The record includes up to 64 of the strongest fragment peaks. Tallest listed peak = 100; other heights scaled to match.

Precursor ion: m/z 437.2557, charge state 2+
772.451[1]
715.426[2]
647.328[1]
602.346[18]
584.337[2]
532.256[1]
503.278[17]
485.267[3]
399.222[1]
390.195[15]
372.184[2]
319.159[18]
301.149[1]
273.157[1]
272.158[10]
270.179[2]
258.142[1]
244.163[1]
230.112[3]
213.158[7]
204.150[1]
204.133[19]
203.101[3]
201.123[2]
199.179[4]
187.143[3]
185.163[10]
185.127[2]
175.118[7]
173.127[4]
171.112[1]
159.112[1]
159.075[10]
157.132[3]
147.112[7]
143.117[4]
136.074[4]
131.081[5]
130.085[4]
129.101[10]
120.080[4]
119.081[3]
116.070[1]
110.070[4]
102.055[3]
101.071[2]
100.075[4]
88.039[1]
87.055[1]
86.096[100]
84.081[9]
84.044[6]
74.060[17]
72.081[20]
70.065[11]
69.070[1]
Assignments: 147.112 [y1]; 204.133 [y2]; 319.159 [y3]; 390.195 [y4]; 503.278 [y5]; 602.346 [y6]; 715.426 [y7]; 772.451 [y8]; 159.075 [b2]; 272.158 [b3]; 129.101 [y1-H2O]; 130.085 [y1-NH3]; 301.149 [y3-H2O]; 372.184 [y4-H2O]; 74.060 [a1]; 131.081 [a2]; 244.163 [a3]; 143.117 [internal-GI-CO]; 157.132 [internal-LA-CO]; 171.112 [internal-GI]; 185.127 [internal-LA]; 185.163 [internal-IV-CO]; 213.158 [internal-IV]; 270.179 [internal-GIV]; 399.222 [internal-VLAN(+0.98)]; 72.081 [Imm-V]; 84.081 [Imm-K-NH3]; 86.096 [Imm-L/I]
Plausible peptides:
1) TGIVLAN(+0.98)GK - 0.99
Mods: deamidation on N7
Calculated monoisotopic mass: 872.4967 Da
Precursor mass error: +0.1 ppm
Matched intensity: 80%
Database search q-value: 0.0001
From protein: Microtubule-associated protein 1A (Map1a, Q9QYR6)
Observed mass: 872.497 Da
Residues the ladder does not order: none

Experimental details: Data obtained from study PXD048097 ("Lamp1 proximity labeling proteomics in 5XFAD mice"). Species sampled: Mus musculus. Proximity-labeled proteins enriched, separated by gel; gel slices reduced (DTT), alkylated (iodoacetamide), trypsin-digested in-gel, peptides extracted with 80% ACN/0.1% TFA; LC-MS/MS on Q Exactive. The sample: treatment: proximity labeling with Lamp1 bait. Peptides were produced with trypsin as the protease. The spectra come from Q Exactive, and fragmentation was by HCD.